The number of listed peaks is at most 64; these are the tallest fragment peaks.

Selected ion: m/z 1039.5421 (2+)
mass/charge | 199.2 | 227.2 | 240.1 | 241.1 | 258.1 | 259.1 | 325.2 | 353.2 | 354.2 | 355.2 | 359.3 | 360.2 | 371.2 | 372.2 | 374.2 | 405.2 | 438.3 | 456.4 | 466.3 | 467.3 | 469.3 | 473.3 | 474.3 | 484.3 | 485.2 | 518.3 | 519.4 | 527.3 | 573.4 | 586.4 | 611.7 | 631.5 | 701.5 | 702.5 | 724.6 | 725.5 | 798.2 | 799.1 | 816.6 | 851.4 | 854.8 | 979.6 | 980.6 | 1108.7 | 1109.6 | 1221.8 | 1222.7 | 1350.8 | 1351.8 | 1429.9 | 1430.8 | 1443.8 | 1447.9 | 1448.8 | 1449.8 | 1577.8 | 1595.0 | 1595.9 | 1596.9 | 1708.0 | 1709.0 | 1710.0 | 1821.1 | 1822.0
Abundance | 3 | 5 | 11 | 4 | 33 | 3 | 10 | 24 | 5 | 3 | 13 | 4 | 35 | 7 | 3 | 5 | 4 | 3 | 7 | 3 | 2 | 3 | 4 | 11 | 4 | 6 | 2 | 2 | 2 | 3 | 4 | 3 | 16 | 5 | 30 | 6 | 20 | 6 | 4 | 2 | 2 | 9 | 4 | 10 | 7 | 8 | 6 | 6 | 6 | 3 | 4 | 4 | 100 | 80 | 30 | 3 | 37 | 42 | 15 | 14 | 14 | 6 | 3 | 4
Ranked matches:
  EQIIFPEIEYDKVDALR, confident
Modifications: none; Elemental formula: C95H148N22O30; Calculated monoisotopic mass: 2077.0732 Da; Mass error: -1.7 ppm; Intensity explained: 81%; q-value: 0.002; Neutral mass: 2077.070 Da
Explained peaks: 240.1 -> b2-H2O; 258.1 -> b2; 353.2 -> b3-H2O; 359.3 -> y3; 360.2 -> y3 13C; 371.2 -> b3; 372.2 -> b3 13C; 466.3 -> b4-H2O; 474.3 -> y4; 484.3 -> b4; 485.2 -> b4 13C; 573.4 -> y5; 631.5 -> b5; 701.5 -> y6; 702.5 -> y6 13C; 724.6 -> y12^2; 798.2 -> y13^2; 816.6 -> y7; 979.6 -> y8; 980.6 -> y8 13C; 1108.7 -> y9; 1109.6 -> y9 13C; 1221.8 -> y10; 1222.7 -> y10 13C; 1350.8 -> y11; 1351.8 -> y11 13C; 1429.9 -> y12-H2O; 1430.8 -> y12-NH3; 1447.9 -> y12; 1448.8 -> y12 13C; 1577.8 -> y13-NH3; 1595.0 -> y13; 1595.9 -> y13 13C; 1708.0 -> y14; 1709.0 -> y14 13C; 1821.1 -> y15; 1822.0 -> y15 13C

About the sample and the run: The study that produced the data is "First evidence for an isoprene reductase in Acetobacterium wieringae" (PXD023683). Recorded for this sample: organism: enrichment culture (Acetobacterium wieringae and Comamonas sp.); material: cells; medium: H2/bicarbonate minimal medium; treatment: no isoprene; time: 10 days. Protein cleavage by trypsin. MS instrument: Orbitrap Fusion Lumos | fragmentation: HCD. Fragment m/z values are accurate only to about 0.5.